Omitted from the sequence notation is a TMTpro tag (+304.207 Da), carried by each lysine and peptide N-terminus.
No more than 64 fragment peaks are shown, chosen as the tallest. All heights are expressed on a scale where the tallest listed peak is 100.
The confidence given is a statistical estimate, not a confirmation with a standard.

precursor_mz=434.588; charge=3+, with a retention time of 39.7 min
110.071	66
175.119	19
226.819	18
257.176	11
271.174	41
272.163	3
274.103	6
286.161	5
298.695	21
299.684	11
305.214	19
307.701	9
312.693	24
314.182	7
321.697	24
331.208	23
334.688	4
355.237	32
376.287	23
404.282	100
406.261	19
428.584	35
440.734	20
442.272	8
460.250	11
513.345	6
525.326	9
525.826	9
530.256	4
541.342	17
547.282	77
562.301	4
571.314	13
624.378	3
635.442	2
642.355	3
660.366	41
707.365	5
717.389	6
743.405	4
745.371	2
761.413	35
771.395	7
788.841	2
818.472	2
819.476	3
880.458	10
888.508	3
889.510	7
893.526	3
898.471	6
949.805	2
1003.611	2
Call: VHTLSEGVR
Assignment confidence: 0.99
PTMs: only the fixed ones | Formula: C50[13C]7H97N15[15N]2O17 | Intensity explained: 74% | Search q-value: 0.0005
Ions assigned: 404.28 -> b1 | 547.28 -> y5 | 110.07 -> Imm-H | 660.37 -> y6 | 271.17 -> b2^2 | 428.58 -> prec-18^3 | 761.41 -> y7 | 321.70 -> b3^2 | 312.69 -> b3-18^2 | 331.21 -> y3 | 376.29 -> a1 | 440.73 -> y8-18^2 | 305.21 -> whole tag | 175.12 -> y1 | 541.34 -> b2 | 460.25 -> y4 | 880.46 -> y8-18 | 314.18 -> y3-17 | 898.47 -> y8 | 513.35 -> a2 | 274.10 -> int(SEG) | 743.41 -> y7-18 | 530.26 -> y5-17 | 642.36 -> y6-18 | 624.38 -> b3-18

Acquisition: The protease used was trypsin. Acquisition was done on Orbitrap Fusion Lumos.